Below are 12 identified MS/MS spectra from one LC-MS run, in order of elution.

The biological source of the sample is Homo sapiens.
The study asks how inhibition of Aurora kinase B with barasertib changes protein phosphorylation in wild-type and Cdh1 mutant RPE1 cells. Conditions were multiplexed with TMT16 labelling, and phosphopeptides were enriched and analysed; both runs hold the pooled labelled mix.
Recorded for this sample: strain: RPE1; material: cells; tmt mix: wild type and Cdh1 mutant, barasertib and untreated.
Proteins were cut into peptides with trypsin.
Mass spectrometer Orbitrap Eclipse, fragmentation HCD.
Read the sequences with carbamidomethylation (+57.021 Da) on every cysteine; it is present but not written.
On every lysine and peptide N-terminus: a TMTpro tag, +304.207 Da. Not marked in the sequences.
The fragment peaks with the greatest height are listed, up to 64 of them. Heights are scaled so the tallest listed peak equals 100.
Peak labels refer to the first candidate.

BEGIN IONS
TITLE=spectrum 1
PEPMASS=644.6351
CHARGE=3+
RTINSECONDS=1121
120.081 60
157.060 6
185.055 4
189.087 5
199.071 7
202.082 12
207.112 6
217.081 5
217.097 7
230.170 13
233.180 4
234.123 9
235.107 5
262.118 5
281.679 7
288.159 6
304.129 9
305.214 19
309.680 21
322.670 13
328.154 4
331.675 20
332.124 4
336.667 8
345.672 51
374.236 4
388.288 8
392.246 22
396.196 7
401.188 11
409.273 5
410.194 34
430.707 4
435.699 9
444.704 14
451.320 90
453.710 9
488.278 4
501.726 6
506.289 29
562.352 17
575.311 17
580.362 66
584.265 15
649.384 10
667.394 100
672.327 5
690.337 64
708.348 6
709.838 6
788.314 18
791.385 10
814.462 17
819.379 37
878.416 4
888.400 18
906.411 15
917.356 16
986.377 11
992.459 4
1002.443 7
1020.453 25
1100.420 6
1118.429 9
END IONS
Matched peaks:
- 451.320: y1+
- 580.362: y2+
- 667.394: y3+
- 814.462: y4+
- 392.246: b1+
- 506.289: b2+
- 788.314: b4+
- 917.356: b5+
- 1118.429: b7+
- 562.352: y2-H2O+
- 281.679: y2-H2O++
- 649.384: y3-H2O+
- 488.278: b2-H2O+
- 575.311: b3-H3PO4+
- 690.337: b4-H3PO4+
- 819.379: b5-H3PO4+
- 906.411: b6-H3PO4+
- 986.377: b6-H2O+
- 1020.453: b7-H3PO4+
- 1100.420: b7-H2O+
- 189.087: ES-CO internal
- 199.071: ES-H2O internal
- 202.082: SN internal
- 207.112: FS-CO internal
- 217.081: ES internal
- 217.097: FS-H2O internal
- 234.123: NF-CO internal
- 235.107: FS internal
- 262.118: NF internal
- 120.081: immonium F
- 305.214: tag ion
Peptide call: SNS[Phospho]DESNFSEK
Est. probability: 98%
From protein: B-cell lymphoma/leukemia 10 (BCL10, O95999)

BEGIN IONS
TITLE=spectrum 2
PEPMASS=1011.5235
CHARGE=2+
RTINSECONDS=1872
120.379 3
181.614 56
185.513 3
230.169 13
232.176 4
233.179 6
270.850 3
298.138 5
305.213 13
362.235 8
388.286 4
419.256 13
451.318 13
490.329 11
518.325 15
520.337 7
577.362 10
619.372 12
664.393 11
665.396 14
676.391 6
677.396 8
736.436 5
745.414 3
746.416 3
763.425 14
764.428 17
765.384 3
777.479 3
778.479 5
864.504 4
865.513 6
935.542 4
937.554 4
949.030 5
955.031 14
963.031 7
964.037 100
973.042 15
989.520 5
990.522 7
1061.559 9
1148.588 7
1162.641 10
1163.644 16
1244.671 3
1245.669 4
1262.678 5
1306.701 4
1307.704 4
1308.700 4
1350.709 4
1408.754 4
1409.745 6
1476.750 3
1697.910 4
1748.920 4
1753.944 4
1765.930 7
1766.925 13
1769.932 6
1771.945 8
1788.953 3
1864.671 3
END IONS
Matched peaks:
- 451.318: y1+
- 362.235: b1+
- 419.256: b2+
- 518.325: b3+
- 619.372: b4+
- 676.391: b5+
- 763.425: b6+
- 989.520: b8+
- 520.337: y2-H3PO4+
- 577.362: y3-H3PO4+
- 664.393: y4-H3PO4+
- 777.479: y5-H3PO4+
- 864.504: y6-H3PO4+
- 935.542: y7-H3PO4+
- 745.414: b6-H2O+
- 490.329: a3+
- 298.138: PEA internal
- 305.213: tag ion
Peptide call: GGVTGSPEASISGS[Phospho]K
Est. probability: 95%
From protein: Neuroblast differentiation-associated protein AHNAK (AHNAK, Q09666)

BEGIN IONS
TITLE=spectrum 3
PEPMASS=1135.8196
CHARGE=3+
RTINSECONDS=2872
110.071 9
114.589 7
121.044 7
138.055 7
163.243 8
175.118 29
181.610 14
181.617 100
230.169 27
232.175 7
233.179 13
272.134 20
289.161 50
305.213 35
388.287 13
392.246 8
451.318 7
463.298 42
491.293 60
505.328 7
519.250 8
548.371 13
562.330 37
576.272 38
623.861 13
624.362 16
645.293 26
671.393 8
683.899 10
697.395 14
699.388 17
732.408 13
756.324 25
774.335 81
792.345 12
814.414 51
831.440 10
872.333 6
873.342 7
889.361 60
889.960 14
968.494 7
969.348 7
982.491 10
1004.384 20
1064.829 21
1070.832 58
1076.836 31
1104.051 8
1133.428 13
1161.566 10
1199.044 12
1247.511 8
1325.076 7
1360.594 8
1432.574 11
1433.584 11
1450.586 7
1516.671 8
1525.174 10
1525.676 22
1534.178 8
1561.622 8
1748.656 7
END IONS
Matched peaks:
- 175.118: y1+
- 289.161: y2+
- 519.250: y4+
- 576.272: y5+
- 491.293: b1+
- 562.330: b2+
- 699.388: b3+
- 814.414: b4+
- 623.861: b5++
- 697.395: b6++
- 272.134: y2-NH3+
- 645.293: y6-H3PO4+
- 774.335: y7-H3PO4+
- 889.361: y8-H3PO4+
- 1004.384: y9-H3PO4+
- 1133.428: y10-H3PO4+
- 1432.574: y13-H3PO4+
- 1561.622: y14-H3PO4+
- 982.491: b12-H3PO4++
- 463.298: a1+
- 671.393: a3+
- 110.071: immonium H
- 305.213: tag ion
- 624.362: b5++ isotope
- 1433.584: y13-H3PO4+ isotope
Peptide call: WAHDKFS[Phospho]GEEGEIEDDES[Phospho]GTENR
Est. probability: 99%
From protein: Thyroid hormone receptor-associated protein 3 (THRAP3, Q9Y2W1)

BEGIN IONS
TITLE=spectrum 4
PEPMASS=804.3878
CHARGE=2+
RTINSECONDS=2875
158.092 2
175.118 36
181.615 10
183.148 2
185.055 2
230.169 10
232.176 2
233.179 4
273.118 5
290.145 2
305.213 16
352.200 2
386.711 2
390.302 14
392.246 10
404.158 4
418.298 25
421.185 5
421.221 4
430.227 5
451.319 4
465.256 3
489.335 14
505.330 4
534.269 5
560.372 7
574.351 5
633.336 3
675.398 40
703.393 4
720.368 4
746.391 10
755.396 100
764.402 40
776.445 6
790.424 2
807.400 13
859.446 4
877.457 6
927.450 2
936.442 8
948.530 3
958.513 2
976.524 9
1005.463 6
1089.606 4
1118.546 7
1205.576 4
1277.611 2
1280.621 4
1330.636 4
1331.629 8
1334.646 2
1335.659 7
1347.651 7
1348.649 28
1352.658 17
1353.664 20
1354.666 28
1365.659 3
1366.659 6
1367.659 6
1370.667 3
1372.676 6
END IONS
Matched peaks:
- 175.118: y1+
- 290.145: y2+
- 421.185: y3+
- 534.269: y4+
- 633.336: y5+
- 720.368: y6+
- 807.400: y7+
- 936.442: y8+
- 392.246: b1+
- 505.330: b2+
- 158.092: y1-NH3+
- 273.118: y2-NH3+
- 404.158: y3-NH3+
- 1005.463: y9-H3PO4+
- 1118.546: y10-H3PO4+
- 574.351: b3-H3PO4+
- 703.393: b4-H3PO4+
- 790.424: b5-H3PO4+
- 877.457: b6-H3PO4+
- 976.524: b7-H3PO4+
- 1089.606: b8-H3PO4+
- 755.396: precursor-H3PO4++
- 305.213: tag ion
Peptide call: SLS[Phospho]ESSVIMDR
Est. probability: 99%
From protein: Zinc finger protein 106 (ZNF106, Q9H2Y7)

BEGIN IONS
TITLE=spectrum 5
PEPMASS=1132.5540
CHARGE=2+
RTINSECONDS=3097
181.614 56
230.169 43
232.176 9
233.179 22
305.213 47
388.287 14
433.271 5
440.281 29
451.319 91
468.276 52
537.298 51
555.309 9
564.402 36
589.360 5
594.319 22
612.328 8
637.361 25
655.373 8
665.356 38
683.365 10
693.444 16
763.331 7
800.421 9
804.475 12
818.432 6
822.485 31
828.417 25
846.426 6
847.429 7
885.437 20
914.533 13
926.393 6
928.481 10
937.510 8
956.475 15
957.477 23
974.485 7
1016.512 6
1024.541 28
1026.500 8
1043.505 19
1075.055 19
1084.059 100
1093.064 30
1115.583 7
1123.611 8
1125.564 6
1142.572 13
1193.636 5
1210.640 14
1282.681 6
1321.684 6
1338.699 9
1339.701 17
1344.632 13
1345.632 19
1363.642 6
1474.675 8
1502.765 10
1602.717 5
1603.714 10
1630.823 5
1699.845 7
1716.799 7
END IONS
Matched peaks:
- 451.319: y1+
- 564.402: y2+
- 693.444: y3+
- 822.485: y4+
- 937.510: y5+
- 1024.541: y6+
- 1123.611: y7+
- 1210.640: y8+
- 1338.699: y10+
- 468.276: b1+
- 763.331: b4+
- 926.393: b5+
- 804.475: y4-H2O+
- 1321.684: y10-NH3+
- 537.298: b2-H3PO4+
- 594.319: b3-H3PO4+
- 665.356: b4-H3PO4+
- 828.417: b5-H3PO4+
- 885.437: b6-H3PO4+
- 956.475: b7-H3PO4+
- 1043.505: b8-H3PO4+
- 1142.572: b9-H3PO4+
- 1344.632: b11-H3PO4+
- 1602.717: b13-H3PO4+
- 440.281: a1+
- 305.213: tag ion
- 1345.632: b11-H3PO4+ isotope
- 1603.714: b13-H3PO4+ isotope
Peptide call: YS[Phospho]GAYGASVSDEELK
Est. probability: 99%
From protein: MICOS complex subunit MIC19 (CHCHD3, Q9NX63)

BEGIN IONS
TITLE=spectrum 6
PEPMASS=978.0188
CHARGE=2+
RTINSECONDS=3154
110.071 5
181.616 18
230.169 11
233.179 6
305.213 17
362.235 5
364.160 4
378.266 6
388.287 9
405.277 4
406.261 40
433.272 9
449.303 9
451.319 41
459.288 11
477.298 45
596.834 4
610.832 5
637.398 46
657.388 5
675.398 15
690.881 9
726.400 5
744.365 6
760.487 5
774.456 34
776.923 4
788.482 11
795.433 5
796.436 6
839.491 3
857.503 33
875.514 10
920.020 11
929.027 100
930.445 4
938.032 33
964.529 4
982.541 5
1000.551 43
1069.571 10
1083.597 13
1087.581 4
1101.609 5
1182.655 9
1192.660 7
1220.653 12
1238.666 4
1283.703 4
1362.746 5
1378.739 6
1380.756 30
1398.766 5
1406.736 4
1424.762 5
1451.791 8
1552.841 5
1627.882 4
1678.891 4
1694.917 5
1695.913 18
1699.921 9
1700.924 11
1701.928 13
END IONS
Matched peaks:
- 451.319: y1+
- 637.398: y2+
- 774.456: y3+
- 1000.551: y5+
- 406.261: b1+
- 477.298: b2+
- 675.398: b4+
- 788.482: b5+
- 982.541: y5-H2O+
- 1069.571: y6-H3PO4+
- 1182.655: y7-H3PO4+
- 1283.703: y8-H3PO4+
- 1380.756: y9-H3PO4+
- 690.881: y9-H3PO4++
- 1451.791: y10-H3PO4+
- 726.400: y10-H3PO4++
- 459.288: b2-H2O+
- 657.388: b4-H2O+
- 857.503: b6-H3PO4+
- 1083.597: b8-H3PO4+
- 1220.653: b9-H3PO4+
- 610.832: b9-H3PO4++
- 1406.736: b10-H3PO4+
- 378.266: a1+
- 449.303: a2+
- 760.487: a5+
- 929.027: precursor-H3PO4++
- 364.160: PEH internal
- 110.071: immonium H
- 305.213: tag ion
Peptide call: TAPTLS[Phospho]PEHWK
Est. probability: 99%
From protein: Chromosome alignment-maintaining phosphoprotein 1 (CHAMP1, Q96JM3)

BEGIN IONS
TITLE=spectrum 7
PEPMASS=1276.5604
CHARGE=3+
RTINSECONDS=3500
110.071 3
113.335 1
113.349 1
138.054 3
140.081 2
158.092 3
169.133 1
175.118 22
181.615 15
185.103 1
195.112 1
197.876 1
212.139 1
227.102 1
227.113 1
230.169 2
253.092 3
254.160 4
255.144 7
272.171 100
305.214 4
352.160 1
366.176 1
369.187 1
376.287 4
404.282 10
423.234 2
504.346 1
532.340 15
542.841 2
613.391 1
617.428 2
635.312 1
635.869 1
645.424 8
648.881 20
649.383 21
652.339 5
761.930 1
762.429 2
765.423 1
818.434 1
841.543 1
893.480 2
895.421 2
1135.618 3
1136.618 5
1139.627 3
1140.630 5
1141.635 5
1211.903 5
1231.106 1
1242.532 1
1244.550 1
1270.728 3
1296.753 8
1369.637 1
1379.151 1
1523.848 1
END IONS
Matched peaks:
- 175.118: y1+
- 272.171: y2+
- 895.421: y7+
- 404.282: b1+
- 532.340: b2+
- 645.424: b3+
- 841.543: b5+
- 542.841: b7++
- 1296.753: b9+
- 648.881: b9++
- 761.930: b11++
- 158.092: y1-NH3+
- 254.160: y2-H2O+
- 255.144: y2-NH3+
- 369.187: y3-H2O+
- 1242.532: y10-H3PO4+
- 376.287: a1+
- 504.346: a2+
- 617.428: a3+
- 227.102: PE internal
- 253.092: HD internal
- 366.176: IHD internal
- 652.339: PVSRPD internal
- 110.071: immonium H
- 305.214: tag ion
- 649.383: b9++ isotope
Peptide call: VQIPVSRPDPEPVS[Phospho]DNEEDS[Phospho]YDEEIHDPR
Est. probability: 85%
From protein: Tight junction protein 1 (TJP1, Q07157)

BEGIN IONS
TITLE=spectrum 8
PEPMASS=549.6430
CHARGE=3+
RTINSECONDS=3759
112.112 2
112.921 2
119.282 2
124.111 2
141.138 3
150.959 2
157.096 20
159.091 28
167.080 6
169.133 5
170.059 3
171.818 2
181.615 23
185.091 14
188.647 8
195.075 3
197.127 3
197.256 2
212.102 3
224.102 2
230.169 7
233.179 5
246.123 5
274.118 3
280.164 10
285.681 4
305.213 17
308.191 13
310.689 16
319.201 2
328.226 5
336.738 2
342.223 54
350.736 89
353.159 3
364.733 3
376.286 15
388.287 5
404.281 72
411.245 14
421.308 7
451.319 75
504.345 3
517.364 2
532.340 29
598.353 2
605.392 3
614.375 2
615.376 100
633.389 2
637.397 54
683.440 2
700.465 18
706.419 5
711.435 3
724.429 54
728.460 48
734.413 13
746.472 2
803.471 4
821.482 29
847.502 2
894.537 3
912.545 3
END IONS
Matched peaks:
- 451.319: y1+
- 637.397: y2+
- 319.201: y2++
- 724.429: y3+
- 821.482: y4+
- 411.245: y4++
- 404.281: b1+
- 532.340: b2+
- 310.689: y2-NH3++
- 706.419: y3-H2O+
- 803.471: y4-H2O+
- 615.376: b3-H3PO4+
- 728.460: b4-H3PO4+
- 912.545: b6-H3PO4+
- 376.286: a1+
- 504.345: a2+
- 157.096: PS-CO internal
- 167.080: PS-H2O internal
- 185.091: PS internal
- 246.123: SW-CO internal
- 274.118: SW internal
- 159.091: immonium W
- 305.213: tag ion
Peptide call: VQT[Phospho]LPSWK
Est. probability: 99%
From protein: Rho GTPase-activating protein 22 (ARHGAP22, Q7Z5H3)

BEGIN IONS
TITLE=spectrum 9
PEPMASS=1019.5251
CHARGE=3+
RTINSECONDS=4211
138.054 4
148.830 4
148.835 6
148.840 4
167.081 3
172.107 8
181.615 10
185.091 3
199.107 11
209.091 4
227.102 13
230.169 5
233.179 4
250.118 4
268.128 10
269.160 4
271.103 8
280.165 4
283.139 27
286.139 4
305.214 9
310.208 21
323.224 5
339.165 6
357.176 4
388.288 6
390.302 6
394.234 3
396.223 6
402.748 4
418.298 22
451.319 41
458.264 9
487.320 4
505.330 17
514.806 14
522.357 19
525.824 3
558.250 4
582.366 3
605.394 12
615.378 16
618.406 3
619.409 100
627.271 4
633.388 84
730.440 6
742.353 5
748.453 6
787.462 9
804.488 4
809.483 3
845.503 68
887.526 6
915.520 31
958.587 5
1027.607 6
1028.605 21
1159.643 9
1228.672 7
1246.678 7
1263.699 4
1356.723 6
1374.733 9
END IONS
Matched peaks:
- 451.319: y1+
- 522.357: y2+
- 619.409: y3+
- 310.208: y3++
- 748.453: y4+
- 845.503: y5+
- 958.587: y6+
- 418.298: b1+
- 505.330: b2+
- 633.388: b3+
- 730.440: b4+
- 787.462: b5+
- 915.520: b6+
- 1028.605: b7+
- 1159.643: b8+
- 1246.678: b9+
- 1374.733: b10+
- 1027.607: y7-H3PO4+
- 487.320: b2-H2O+
- 615.378: b3-H2O+
- 1228.672: b9-H2O+
- 1356.723: b10-H2O+
- 390.302: a1+
- 605.394: a3+
- 887.526: a6+
- 167.081: PS-H2O internal
- 185.091: PS internal
- 199.107: PE-CO internal
- 209.091: PE-H2O internal
- 227.102: PE internal
- 268.128: PST-H2O internal
- 283.139: QPG internal
- 286.139: PST internal
- 357.176: PSTA internal
- 396.223: PGQL internal
- 558.250: PSTASN internal
- 305.214: tag ion
Peptide call: LSQPGQLMSQPSTASNS[Phospho]LPEPAK
Est. probability: 98%
From protein: Inhibitor of nuclear factor kappa-B kinase subunit beta (IKBKB, O14920)

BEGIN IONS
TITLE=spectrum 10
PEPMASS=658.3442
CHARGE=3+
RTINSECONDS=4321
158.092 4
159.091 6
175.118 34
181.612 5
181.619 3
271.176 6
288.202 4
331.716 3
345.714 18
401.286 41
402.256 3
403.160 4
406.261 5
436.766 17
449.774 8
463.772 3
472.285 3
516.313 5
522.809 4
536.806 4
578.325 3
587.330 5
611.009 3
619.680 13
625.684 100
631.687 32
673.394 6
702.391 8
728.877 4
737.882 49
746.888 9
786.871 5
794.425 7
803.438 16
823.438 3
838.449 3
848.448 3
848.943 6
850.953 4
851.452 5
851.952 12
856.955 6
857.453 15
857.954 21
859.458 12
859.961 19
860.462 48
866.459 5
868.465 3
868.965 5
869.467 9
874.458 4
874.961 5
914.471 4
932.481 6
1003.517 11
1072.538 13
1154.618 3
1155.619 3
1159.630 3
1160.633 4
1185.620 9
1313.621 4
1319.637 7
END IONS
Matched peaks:
- 175.118: y1+
- 288.202: y2+
- 401.286: y3+
- 516.313: y4+
- 702.391: y5+
- 803.438: y6+
- 932.481: y7+
- 1003.517: y8+
- 406.261: b1+
- 345.714: b3++
- 402.256: b4++
- 786.871: b10++
- 158.092: y1-NH3+
- 271.176: y2-NH3+
- 914.471: y7-H2O+
- 1072.538: y9-H3PO4+
- 1185.620: y10-H3PO4+
- 673.394: b3-NH3+
- 436.766: b5-H3PO4++
- 472.285: b6-H3PO4++
- 536.806: b7-H3PO4++
- 587.330: b8-H3PO4++
- 737.882: b10-H3PO4++
- 794.425: b11-H3PO4++
- 625.684: precursor-H3PO4+++
- 403.160: TWD internal
- 159.091: immonium W
Peptide call: TQRLS[Phospho]AETWDLLR
Est. probability: 99%
From protein: G-protein-signaling modulator 1 (GPSM1, Q86YR5)

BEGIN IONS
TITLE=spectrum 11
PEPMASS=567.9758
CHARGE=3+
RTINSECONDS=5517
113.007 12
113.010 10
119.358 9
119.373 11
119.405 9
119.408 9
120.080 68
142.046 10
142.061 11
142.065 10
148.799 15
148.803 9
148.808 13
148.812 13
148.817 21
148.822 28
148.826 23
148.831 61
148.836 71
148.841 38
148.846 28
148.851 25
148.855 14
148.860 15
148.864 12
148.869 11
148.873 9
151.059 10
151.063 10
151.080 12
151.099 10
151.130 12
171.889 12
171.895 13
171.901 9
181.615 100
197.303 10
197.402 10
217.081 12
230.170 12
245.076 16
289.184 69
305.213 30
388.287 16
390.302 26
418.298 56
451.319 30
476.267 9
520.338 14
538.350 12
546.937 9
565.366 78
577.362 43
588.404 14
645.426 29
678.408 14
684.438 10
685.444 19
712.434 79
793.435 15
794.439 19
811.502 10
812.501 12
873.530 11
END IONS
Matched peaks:
- 451.319: y1+
- 418.298: b1+
- 565.366: b2+
- 712.434: b3+
- 811.502: b4+
- 520.338: y2-H3PO4+
- 577.362: y3-H3PO4+
- 289.184: y3-H3PO4++
- 678.408: y4-H3PO4+
- 793.435: y5-H3PO4+
- 390.302: a1+
- 684.438: a3+
- 120.080: immonium F
- 305.213: tag ion
Peptide call: LFFVDTGS[Phospho]K
Est. probability: 90%
Lower-ranked matches: LFFVDT[Phospho]GSK 5%
From protein: Ribosome biogenesis protein NOP53 (NOP53, Q9NZM5)

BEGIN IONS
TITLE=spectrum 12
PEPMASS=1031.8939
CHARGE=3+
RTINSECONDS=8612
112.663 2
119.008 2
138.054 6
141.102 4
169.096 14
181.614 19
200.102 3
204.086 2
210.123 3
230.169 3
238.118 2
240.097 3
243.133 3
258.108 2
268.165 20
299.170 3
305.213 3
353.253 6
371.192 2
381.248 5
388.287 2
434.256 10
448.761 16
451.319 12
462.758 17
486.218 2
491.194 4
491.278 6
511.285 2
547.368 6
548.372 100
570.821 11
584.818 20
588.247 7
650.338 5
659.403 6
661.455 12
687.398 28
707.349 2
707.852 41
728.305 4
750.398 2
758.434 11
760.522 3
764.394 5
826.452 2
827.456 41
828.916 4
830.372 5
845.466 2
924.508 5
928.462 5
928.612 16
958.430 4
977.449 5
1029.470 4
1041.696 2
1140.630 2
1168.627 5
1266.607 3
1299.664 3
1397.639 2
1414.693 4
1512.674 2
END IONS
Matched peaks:
- 451.319: y1+
- 548.372: y2+
- 661.455: y3+
- 760.522: y4+
- 928.612: y6+
- 1041.696: y7+
- 434.256: b1+
- 491.278: b2+
- 687.398: b4+
- 758.434: b5+
- 1266.607: b9+
- 1397.639: b10+
- 1512.674: b11+
- 827.456: b6-H3PO4+
- 924.508: b7-H3PO4+
- 1299.664: b10-H3PO4+
- 1414.693: b11-H3PO4+
- 659.403: a4+
- 141.102: PA-CO internal
- 169.096: PA internal
- 200.102: QA internal
- 240.097: EQ-H2O internal
- 243.133: LE internal
- 258.108: EQ internal
- 268.165: PVA internal
- 299.170: QAV internal
- 371.192: LEQ internal
- 381.248: AVLP internal
- 486.218: DLEQ internal
- 491.194: PFMD internal
- 588.247: PPFMD internal
- 305.213: tag ion
Peptide call: EGPVAS[Phospho]PPFMDLEQAVLPAVIPK
Est. probability: 99%
From protein: Serine/threonine-protein kinase WNK1 (WNK1, Q9H4A3)